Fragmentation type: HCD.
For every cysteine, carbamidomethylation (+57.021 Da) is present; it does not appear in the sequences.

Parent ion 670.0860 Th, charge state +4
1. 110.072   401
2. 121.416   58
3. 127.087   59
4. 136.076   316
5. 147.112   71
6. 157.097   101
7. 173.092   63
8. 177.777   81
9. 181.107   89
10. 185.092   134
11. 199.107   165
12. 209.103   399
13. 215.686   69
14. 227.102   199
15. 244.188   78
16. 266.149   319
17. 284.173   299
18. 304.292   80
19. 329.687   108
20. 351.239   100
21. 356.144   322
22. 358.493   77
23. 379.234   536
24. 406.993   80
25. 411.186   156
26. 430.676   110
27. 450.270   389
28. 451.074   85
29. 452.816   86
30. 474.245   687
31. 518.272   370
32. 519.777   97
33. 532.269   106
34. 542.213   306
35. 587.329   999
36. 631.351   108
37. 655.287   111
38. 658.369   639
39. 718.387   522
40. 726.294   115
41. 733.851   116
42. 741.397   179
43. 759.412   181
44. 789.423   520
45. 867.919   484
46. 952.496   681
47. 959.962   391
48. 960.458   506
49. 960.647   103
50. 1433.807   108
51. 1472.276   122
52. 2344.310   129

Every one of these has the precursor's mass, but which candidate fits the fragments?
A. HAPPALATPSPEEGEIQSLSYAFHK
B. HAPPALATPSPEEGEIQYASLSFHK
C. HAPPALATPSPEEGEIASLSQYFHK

B fits best. The matched b and y ions number 11 for A, 15 for B and 10 for C.

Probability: 99%
Annotation: b6 587.329; b5 474.245; y8 952.496; b7 658.369; int PPAL 379.234; y6 718.387; y7 789.423; y17(2+) M+1 960.458; y15(2+) 867.919; imm. H 110.072; b2 209.103; y17(2+) 959.962; int PPALA 450.270; y4 518.272; int PEE 356.144; int APP 266.149; imm. Y 136.076; y2 284.173; int PE 227.102; b8 759.412; b8-H2O 741.397; int TP 199.107; int PSPE 411.186; int PS 185.092; b15-H2O(2+) 733.851; int PEEGEI 655.287; y5 631.351; b7(2+) 329.687; y9-NH3(2+) 532.269; int PS-CO 157.097; a2 181.107; y1 147.112; int AT 173.092